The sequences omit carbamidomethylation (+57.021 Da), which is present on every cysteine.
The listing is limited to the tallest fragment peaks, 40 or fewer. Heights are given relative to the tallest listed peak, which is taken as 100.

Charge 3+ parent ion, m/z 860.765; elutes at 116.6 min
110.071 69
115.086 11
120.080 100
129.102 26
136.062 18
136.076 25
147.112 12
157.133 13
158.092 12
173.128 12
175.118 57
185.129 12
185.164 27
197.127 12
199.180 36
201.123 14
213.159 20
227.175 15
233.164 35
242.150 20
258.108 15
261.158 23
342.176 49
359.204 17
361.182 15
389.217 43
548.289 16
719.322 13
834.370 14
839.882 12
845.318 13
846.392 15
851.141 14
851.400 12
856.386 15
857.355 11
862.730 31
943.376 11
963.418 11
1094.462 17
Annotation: none
Matches: none found
Neutral mass: 2579.273 Da

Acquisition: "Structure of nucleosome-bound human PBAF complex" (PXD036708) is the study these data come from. organism=Homo sapiens. Recorded for this sample: strain: Expi293F; material: purified recombinant PBAF complex bound to acetylated nucleosome; treatment: DSS cross-linking with ADP-BeF3. Proteins were subjected to digestion with trypsin. Instrument: Q Exactive (fragmentation by HCD).